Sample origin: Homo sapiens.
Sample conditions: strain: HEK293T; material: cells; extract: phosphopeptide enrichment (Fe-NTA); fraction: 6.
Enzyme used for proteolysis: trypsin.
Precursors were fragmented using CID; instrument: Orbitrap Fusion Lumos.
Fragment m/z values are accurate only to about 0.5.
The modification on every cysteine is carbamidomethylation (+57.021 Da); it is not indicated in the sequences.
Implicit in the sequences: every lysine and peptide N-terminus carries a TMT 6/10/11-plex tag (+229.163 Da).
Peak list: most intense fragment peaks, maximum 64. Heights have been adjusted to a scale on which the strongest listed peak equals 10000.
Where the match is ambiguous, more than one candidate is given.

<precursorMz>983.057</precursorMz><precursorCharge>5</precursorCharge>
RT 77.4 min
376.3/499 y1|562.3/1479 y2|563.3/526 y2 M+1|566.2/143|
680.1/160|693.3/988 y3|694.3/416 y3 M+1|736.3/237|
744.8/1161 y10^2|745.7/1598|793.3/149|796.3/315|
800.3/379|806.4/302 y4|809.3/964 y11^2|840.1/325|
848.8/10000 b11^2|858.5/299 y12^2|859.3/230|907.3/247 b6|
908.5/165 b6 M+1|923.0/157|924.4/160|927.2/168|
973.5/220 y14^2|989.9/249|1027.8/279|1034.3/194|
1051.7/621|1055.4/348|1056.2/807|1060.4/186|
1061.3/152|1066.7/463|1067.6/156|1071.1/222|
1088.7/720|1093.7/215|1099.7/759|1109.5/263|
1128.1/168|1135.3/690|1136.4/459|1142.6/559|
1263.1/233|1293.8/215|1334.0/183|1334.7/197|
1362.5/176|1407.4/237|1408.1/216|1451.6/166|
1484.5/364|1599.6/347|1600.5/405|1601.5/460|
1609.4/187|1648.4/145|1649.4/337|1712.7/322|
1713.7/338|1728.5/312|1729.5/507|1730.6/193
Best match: YGTELNQGDMKPPSYDS[Phospho]DEGNETEVQPQQNSQLMWK
Estimated probability: 40%
Competing matches: YGTELNQGDMKPPS[Phospho]YDSDEGNETEVQPQQNSQLMWK (20%); YGTELNQGDMKPPSYDSDEGNET[Phospho]EVQPQQNSQLMWK (15%); YGTELNQGDMKPPSY[Phospho]DSDEGNETEVQPQQNSQLMWK (10%)
From protein: Striatin (STRN, O43815)
Species: Homo sapiens
Measured neutral mass: 4910.249 Da